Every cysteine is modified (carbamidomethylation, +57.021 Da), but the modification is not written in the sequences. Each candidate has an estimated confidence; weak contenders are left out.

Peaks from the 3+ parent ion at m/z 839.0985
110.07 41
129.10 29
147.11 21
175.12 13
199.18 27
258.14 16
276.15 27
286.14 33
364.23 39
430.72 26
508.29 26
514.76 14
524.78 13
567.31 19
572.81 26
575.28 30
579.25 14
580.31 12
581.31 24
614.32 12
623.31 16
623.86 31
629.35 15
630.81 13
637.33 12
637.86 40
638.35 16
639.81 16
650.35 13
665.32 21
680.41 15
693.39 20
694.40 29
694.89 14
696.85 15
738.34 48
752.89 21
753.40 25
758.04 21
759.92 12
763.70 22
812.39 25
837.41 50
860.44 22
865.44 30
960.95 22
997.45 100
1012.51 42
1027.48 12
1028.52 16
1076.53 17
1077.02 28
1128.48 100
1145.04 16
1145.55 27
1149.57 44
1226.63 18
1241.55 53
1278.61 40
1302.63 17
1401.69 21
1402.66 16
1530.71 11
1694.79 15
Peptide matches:
* IIHTDIKPENILMCVDDAYVR (confidence 99%)
Modifications: only the fixed ones; Formula: C110H179N29O34S2; Calculated mass: 2514.2611 Da; Backbone bonds with an ion: 14 of 20; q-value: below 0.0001; Protein's organism: Mus musculus; Measured neutral mass: 2514.274 Da
Peak assignments: 997.45 y8 | 1128.48 y9 | 1241.55 y10 | 837.41 y7 | 738.34 y6 | 110.07 imm(H) | 637.86 b11^2 | 364.23 b3 | 694.40 b12^2 | 1077.02 y18^2 M+1 | 199.18 a2 | 1145.55 y19^2 M+1 | 572.81 b10-NH3^2 | 508.29 y4 | 581.31 b10^2 | 763.70 y19^3 | 693.39 b6 | 567.31 int(PENIL) | 1076.53 y18^2 | 1145.04 y19^2 | 623.31 y5 | 629.35 b11-NH3^2 | 1694.79 y14 | 175.12 y1 | 759.92 b13^2 | 580.31 b5

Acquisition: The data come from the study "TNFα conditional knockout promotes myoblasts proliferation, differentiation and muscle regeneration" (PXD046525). Organism(s): Mus musculus. Conditions of this sample: material: primary myoblasts; genotype: floxed control (Tnf flox); time: 2 days differentiation; extract: nuclear protein fraction. The protease here was trypsin. Acquisition details: instrument Orbitrap Exploris 480, fragmentation HCD.